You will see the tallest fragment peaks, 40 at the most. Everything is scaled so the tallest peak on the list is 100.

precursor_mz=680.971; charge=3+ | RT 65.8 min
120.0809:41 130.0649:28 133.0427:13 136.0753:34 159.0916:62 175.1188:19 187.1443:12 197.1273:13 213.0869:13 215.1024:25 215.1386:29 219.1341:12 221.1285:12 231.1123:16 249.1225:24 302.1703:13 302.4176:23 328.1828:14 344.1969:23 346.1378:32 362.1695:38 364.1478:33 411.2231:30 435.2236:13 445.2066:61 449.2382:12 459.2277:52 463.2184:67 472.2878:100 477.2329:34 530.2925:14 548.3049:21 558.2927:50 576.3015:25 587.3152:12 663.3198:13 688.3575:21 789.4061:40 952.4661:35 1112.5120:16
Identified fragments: 472.2878: y(4), 159.0916: immonium W, 789.4061: y(7), 952.4661: y(8), 136.0753: immonium Y, 688.3575: y(6), 175.1188: y(1), 1112.5120: y(9), 133.0427: immonium C(cam), 213.0869: b(2), 587.3152: y(5)
Shortlist:
1. PDSSTTGPWC(+57.02)YTTDPTVR, probability 90%
Molecular formula: C87H129N23O32S
Calculated mass: 2039.8895 Da
Backbone bonds with an ion: 8 of 17
Species: Homo sapiens

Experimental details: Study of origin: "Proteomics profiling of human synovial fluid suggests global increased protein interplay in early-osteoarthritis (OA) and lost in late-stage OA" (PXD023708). The sample under study is from Homo sapiens. Sample details: material: synovial fluid; clinical group: knee osteoarthritis. Protease: trypsin. MS/MS on Q Exactive HF-X, fragmentation by HCD.